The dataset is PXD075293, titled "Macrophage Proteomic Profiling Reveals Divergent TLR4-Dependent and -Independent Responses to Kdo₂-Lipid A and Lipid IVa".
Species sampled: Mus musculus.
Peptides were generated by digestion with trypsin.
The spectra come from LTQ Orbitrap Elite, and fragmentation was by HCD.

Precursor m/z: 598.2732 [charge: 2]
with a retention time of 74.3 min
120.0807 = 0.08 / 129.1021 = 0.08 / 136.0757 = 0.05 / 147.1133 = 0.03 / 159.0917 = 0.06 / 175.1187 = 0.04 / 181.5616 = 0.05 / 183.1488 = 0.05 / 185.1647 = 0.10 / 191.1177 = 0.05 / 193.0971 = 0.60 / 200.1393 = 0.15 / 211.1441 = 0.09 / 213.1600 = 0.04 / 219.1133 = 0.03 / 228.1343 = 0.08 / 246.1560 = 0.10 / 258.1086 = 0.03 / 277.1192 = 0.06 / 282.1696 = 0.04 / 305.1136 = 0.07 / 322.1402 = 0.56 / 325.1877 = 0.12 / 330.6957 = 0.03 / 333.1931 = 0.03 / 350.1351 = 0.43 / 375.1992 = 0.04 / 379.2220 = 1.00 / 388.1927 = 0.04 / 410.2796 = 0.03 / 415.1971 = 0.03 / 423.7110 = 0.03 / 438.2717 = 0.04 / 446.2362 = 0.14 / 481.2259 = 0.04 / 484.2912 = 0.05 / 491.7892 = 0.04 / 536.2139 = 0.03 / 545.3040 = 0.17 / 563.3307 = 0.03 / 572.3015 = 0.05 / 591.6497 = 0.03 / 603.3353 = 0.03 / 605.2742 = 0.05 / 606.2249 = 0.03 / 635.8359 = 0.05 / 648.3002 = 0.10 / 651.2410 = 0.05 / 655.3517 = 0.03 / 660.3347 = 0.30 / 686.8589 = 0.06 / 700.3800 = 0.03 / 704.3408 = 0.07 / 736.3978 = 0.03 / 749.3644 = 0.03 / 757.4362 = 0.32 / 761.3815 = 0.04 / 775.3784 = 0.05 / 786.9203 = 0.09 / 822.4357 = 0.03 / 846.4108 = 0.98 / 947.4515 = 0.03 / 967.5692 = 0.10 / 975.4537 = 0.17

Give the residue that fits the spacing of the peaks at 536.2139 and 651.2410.
The step is 115.0271; aspartate (D) has residue mass 115.0269 and matches it.

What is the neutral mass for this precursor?
In daltons, 1194.532, from (m/z − 1.00728) × 2.

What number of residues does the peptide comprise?
The peptide is 9 residues long.

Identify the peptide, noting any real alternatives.
[Carbamidomethyl]-YEWDVAEAR - fairly confident

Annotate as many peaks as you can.
immonium Y (136.0757), immonium W (159.0917), y1 (175.1187), a1 (193.0971), y2 (246.1560), a2 (322.1402), b2 (350.1351), y3 (375.1992), y7-NH3^2 (415.1971), y7^2 (423.7110), y4 (446.2362), b3 (536.2139), y5 (545.3040), b4 (651.2410), y6 (660.3347), y7 (846.4108), y8 (975.4537)

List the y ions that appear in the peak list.
y1, y2, y3, y4, y5, y6, y7 and y8.

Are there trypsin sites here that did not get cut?
The peptide contains none.

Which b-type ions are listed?
b2, b3 and b4.